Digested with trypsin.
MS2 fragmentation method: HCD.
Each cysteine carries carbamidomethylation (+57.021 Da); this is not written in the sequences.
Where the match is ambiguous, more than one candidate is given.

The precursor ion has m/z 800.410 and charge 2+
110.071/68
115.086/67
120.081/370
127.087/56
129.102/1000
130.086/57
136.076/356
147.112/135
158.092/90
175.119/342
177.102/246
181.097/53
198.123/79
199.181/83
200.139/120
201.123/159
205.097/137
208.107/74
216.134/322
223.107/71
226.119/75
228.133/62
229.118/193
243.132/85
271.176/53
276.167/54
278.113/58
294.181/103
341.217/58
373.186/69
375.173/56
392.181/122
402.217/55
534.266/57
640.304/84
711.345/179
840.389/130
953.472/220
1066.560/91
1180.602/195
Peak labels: 175.119 is y1 +R, 276.167 is y2 +T, 640.304 is y5 +SYN, 711.345 is y6 +A, 840.389 is y7 +E, 953.472 is y8 +L, 1066.560 is y9 +I, 1180.602 is y10 +N, 205.097 is b2 +GF, 534.266 is b5 +SKN, 158.092 is y1-NH3, 373.186 is y3-NH3, 402.217 is b4-H2O, 177.102 is a2, 198.123 is internal-SK-H2O, 200.139 is internal-NI-CO, 216.134 is internal-SK, 228.133 is internal-NI, 243.132 is internal-LE, 278.113 is internal-YN, 341.217 is internal-NIL, 120.081 is F immonium, 136.076 is Y immonium
Top hit: GFSKNILEASYNTR
Estimated confidence: 0.99
Theoretical neutral mass: 1598.8053 Da | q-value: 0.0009 | Precursor neutral mass: 1598.805 Da